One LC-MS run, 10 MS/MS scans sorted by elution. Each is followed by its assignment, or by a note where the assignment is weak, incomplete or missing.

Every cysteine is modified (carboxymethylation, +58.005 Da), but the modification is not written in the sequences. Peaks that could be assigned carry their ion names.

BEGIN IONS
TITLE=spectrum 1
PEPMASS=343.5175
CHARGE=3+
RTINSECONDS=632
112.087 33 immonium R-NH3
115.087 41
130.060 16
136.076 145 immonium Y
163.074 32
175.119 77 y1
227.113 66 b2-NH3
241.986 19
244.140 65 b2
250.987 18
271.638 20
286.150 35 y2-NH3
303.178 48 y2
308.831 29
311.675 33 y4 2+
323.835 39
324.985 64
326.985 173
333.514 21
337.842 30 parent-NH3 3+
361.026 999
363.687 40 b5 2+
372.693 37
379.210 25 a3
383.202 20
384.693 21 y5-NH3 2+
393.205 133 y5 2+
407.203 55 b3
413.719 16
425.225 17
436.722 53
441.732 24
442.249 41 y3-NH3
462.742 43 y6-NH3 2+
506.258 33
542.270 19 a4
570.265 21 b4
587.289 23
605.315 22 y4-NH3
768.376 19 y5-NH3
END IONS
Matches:
#1 SRYYRQR (prob. 0.99)
Explained intensity: 36%
Bond coverage: 5 of 6
Protein: Sperm protamine P1 (PRM1, P04553)
Measured neutral mass: 1027.531 Da

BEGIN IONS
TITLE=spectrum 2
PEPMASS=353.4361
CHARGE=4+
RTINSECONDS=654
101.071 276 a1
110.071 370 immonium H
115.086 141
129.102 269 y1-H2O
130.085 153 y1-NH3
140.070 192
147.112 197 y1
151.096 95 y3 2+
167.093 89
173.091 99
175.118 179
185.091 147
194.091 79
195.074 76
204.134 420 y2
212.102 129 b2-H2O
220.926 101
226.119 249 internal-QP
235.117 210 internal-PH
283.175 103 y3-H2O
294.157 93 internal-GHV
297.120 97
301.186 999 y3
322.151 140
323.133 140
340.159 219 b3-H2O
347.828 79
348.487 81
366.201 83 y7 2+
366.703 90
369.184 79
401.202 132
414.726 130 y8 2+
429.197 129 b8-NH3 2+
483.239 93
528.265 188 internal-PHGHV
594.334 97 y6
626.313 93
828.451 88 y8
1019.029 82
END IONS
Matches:
#1 QTQPQPHGHVPGK (prob. 0.99)
Explained intensity: 67%
Bond coverage: 6 of 12
Protein: IQ domain-containing protein N (IQCN, Q9H0B3)
Measured neutral mass: 1409.715 Da

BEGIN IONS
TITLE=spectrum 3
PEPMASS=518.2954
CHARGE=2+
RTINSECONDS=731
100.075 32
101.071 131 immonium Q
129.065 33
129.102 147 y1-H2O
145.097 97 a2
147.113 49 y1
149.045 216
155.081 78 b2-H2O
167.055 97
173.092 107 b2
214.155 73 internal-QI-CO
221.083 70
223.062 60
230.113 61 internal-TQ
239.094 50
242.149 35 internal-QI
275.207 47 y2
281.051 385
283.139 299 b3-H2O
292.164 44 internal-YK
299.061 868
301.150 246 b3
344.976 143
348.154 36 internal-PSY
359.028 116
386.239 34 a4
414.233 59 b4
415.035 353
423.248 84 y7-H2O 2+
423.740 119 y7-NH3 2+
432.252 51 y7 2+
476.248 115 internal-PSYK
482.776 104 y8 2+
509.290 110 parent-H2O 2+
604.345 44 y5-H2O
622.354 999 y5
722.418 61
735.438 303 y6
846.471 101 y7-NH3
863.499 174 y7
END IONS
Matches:
#1 ATQIPSYKK (prob. 0.99)
Explained intensity: 60%
Bond coverage: 6 of 8
Protein: Prostatic acid phosphatase (ACP3, P15309)
Measured neutral mass: 1034.576 Da

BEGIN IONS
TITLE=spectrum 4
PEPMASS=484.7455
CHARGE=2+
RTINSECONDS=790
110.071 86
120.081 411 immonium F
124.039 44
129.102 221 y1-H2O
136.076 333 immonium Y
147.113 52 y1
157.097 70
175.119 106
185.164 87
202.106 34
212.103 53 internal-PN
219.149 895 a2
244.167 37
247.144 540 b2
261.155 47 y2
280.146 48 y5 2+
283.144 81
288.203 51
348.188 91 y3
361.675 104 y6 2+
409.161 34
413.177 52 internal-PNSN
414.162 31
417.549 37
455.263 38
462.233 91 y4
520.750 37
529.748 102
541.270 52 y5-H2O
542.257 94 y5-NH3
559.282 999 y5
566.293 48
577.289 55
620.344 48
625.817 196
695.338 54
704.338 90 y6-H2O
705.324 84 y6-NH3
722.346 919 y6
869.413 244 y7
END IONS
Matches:
#1 VFYPNSNK (prob. 0.99)
Explained intensity: 81%
Bond coverage: 7 of 7
Protein: Piercer of microtubule wall 1 protein (PIERCE1, Q5BN46)
Measured neutral mass: 967.476 Da

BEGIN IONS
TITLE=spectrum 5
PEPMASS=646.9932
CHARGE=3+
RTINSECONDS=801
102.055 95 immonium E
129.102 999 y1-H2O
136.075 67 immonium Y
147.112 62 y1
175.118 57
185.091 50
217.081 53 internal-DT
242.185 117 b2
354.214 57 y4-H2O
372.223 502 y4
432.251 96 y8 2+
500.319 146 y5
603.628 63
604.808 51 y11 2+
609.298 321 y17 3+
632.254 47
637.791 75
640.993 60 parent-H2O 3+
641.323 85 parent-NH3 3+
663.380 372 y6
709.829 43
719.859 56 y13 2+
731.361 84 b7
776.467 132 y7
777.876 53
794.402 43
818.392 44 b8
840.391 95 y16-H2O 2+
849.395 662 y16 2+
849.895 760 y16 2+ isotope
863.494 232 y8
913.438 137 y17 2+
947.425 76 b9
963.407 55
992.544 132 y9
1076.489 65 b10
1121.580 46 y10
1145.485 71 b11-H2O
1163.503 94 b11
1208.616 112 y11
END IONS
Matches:
#1 IKGSDTESEESLYKPGAK (prob. 0.99)
Explained intensity: 92%
Bond coverage: 12 of 17
Protein: Cylicin-1 (CYLC1, P35663)
Measured neutral mass: 1937.958 Da

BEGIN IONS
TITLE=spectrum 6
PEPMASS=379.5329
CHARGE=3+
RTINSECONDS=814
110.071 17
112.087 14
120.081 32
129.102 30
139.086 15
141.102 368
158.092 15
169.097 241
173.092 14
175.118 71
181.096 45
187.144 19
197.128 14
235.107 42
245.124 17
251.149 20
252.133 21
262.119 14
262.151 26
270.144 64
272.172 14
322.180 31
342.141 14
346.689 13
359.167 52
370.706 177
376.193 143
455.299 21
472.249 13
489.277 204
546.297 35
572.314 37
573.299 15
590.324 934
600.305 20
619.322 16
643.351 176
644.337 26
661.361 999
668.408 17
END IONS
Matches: unassigned
Measured neutral mass: 1135.577 Da

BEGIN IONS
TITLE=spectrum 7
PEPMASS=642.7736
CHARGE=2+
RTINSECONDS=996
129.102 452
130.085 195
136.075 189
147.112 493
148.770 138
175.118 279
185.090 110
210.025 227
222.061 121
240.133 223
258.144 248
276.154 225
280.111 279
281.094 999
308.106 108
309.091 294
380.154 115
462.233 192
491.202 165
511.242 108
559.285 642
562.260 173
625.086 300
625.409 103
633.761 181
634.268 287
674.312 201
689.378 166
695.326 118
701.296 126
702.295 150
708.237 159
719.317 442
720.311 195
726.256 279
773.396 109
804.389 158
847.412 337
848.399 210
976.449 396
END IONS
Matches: no reliable match
Measured neutral mass: 1283.533 Da

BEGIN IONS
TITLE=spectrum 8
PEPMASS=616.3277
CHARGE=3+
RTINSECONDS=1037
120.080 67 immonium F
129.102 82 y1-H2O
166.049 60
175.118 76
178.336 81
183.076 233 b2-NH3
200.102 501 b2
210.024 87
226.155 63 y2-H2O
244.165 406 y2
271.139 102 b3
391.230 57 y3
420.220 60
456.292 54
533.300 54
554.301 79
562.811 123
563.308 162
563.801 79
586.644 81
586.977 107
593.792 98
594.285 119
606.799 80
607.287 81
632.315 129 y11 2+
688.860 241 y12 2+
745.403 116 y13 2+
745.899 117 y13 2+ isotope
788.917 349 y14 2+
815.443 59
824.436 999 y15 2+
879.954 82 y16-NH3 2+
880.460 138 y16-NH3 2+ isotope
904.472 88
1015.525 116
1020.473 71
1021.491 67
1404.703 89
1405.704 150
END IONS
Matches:
#1 AQASLLSRPETSSQFPK (prob. 0.90)
Explained intensity: 63%
Bond coverage: 7 of 16
Protein: Uncharacterized protein SPEM3 (SPEM3, A0A1B0GUW6)
Measured neutral mass: 1845.961 Da

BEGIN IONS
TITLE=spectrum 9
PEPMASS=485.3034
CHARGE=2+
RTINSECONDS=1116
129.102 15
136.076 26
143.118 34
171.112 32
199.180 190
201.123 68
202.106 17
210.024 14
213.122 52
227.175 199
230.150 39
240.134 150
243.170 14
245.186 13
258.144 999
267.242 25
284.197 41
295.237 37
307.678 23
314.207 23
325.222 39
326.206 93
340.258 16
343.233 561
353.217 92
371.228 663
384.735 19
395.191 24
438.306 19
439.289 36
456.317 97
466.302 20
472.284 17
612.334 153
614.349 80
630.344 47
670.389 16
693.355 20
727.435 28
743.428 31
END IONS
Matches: no peptide assigned
Measured neutral mass: 968.592 Da

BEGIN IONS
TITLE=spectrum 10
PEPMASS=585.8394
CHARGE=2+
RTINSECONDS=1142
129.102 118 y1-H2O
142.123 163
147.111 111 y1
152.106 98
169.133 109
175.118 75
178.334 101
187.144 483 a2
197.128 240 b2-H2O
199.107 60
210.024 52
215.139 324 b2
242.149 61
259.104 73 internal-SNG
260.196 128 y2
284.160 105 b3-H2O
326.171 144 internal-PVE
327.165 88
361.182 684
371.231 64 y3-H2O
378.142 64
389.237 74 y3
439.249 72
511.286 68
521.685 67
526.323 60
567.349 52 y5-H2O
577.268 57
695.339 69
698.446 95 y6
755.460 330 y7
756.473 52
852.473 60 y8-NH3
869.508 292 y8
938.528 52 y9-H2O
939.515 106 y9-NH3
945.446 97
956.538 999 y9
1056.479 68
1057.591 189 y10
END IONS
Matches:
#1 LTSNGLPVELK (prob. 0.99)
Explained intensity: 65%
Bond coverage: 8 of 10
Protein: Leucine-rich repeat-containing protein 18 (LRRC18, Q8N456)
Measured neutral mass: 1169.664 Da

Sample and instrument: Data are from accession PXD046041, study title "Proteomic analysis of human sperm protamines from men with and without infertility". The sample originates from Homo sapiens. The study assesses protamine isoforms and post-translational modifications in human sperm to find how they differ in infertile men with reduced sperm motility or low sperm count. Sperm from fertile normozoospermic men, infertile asthenozoospermic men and infertile oligoasthenoteratozoospermic men were analysed by top-down and bottom-up LC-MS. These bottom-up runs digest gel-isolated protamine bands with trypsin, chymotrypsin or elastase. Hypotonic sperm lysis, reduction/alkylation, HCl acid extraction and TCA precipitation of protamines; SDS-PAGE protamine 1/2 bands digested with trypsin, chymotrypsin or elastase; nanoLC C18 30 min gradient, Orbitrap Fusion Lumos data-dependent MS/MS. Sample details: material: sperm; extract: acid-extracted protamines, gel bands of protamine 1 and 2. The digesting enzyme was trypsin. Instrument used: Orbitrap Fusion Lumos.